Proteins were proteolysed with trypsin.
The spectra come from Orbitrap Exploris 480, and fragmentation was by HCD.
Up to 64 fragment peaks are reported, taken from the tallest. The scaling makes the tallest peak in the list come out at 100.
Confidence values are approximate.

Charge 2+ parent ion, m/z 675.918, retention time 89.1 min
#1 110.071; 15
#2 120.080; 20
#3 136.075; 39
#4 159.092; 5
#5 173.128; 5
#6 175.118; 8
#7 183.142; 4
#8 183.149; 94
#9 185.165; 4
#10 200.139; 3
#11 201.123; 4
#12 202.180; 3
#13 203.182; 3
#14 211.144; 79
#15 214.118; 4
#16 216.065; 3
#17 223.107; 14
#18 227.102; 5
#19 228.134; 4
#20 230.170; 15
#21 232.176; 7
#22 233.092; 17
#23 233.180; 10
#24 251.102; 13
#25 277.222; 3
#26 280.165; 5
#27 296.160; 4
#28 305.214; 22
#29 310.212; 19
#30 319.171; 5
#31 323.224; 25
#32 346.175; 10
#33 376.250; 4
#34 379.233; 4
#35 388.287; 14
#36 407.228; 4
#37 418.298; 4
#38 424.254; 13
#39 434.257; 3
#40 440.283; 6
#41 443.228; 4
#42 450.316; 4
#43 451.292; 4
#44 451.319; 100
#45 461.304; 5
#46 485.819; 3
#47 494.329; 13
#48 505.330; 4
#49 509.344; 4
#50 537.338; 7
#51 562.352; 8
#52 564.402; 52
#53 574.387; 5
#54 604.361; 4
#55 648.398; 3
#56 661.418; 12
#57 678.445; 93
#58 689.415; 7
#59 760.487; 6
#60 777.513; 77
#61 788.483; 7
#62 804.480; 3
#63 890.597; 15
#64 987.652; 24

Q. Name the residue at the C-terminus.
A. Lysine (K)

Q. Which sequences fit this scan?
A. YSLPIVNLK(tmtpro)
Estimated confidence: confident

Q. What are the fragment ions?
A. 451.319 is y1 | 183.149 is int. LP-CO | 678.445 is y3 | 211.144 is int. LP | 777.513 is y4 | 564.402 is y2 | 136.075 is Imm-Y | 987.652 is y6 | 305.214 is intact tag | 310.212 is int. PIV | 233.092 is b2-H2O | 890.597 is y5 | 223.107 is a2 | 494.329 is y6²⁺ | 424.254 is int. PIVN | 251.102 is b2 | 661.418 is y3-NH3 | 346.175 is b3-H2O | 537.338 is int. PIVNL | 760.487 is y4-NH3 | 440.283 is int. IVNL | 173.128 is int. SL-CO | 443.228 is b4-H2O | 201.123 is int. SL | 214.118 is int. VN | 228.134 is int. NL | 485.819 is y6-NH3²⁺ | 200.139 is int. NL-CO

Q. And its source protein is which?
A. Collagen alpha-1(XV) chain (COL15A1, P39059), residues 1271 to 1279.